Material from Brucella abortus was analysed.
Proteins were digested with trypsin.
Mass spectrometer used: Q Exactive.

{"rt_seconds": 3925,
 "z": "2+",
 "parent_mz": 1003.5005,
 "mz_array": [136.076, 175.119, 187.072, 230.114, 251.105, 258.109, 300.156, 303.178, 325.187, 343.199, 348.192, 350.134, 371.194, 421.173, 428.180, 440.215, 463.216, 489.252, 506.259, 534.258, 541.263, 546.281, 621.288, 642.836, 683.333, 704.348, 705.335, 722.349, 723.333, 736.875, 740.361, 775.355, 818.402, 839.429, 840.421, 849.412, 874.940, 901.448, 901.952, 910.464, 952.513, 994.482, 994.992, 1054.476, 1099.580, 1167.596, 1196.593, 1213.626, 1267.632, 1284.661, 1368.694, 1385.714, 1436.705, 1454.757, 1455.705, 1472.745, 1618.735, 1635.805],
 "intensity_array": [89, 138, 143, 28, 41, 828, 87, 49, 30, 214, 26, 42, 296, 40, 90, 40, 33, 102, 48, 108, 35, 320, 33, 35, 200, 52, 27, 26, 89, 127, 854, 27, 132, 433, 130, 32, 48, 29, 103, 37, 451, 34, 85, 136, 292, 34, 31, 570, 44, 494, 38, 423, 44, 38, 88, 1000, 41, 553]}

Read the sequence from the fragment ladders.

The 2+ precursor ion, m/z 1003.5005, has neutral mass 2004.986 Da.

y fragments, read from the C-terminus, starting with one water and one proton (19.018):
y1 175.119: +156.101 = R
y2 303.178: +128.059 = Q
y4 546.281: +243.103 = a gap consistent with D + K, or D + Q, or E + N, or G + W
y5 683.333: +137.052 = H
y6 740.361: +57.028 = G
y7 839.429: +99.068 = V
y8 952.513: +113.084 = L/I
y9 1099.580: +147.067 = F
y10 1213.626: +114.046 = N
y11 1284.661: +71.035 = A
y12 1385.714: +101.053 = T
y13 1472.745: +87.031 = S
y14 1635.805: +163.060 = Y
MH+ exceeds the last y ion by 370.19, corresponding to a gap of unknown composition

Beginning at a proton (1.007), read the b ions from the N-terminus:
b? 187.072: +186.065 = a gap consistent with W, or A + D, or E + G
b? 258.109: +71.037 = A
b? 371.194: +113.085 = L/I
b? 534.258: +163.064 = Y
b? 621.288: +87.030 = S
b? 1054.476: +433.188 = a gap of unknown composition

Reading, N- to C-terminus: [gap 186.065]ALYSTANFLVGH[gap 243.103]QR (unresolved stretches are given as masses). Mass does not tell L from I, so L stands for either.

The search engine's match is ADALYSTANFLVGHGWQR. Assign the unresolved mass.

186.065 Da is AD, whose residues add up to 186.064.
243.103 Da is GW, whose residues add up to 243.101.
Total: 2004.981 Da calculated, 2004.986 Da from the precursor.

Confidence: confident
Assignments:
175.12: y1
303.18: y2
546.28: y4
683.33: y5
740.36: y6
839.43: y7
952.51: y8
1099.58: y9
1213.63: y10
1284.66: y11
642.84: y11++
1385.71: y12
1472.75: y13
736.88: y13++
1635.81: y14
818.40: y14++
874.94: y15++
910.46: y16++
187.07: b2
258.11: b3
371.19: b4
534.26: b5
621.29: b6
1054.48: b10
723.33: y6-NH3
1196.59: y10-NH3
1267.63: y11-NH3
1368.69: y12-NH3
1455.71: y13-NH3
901.95: y16-NH3++
230.11: a3
343.20: a4
506.26: a5
994.99: prec-NH3++
251.11: YS internal
300.16: DAL internal
348.19: ALY internal
463.22: DALY internal
136.08: Imm-Y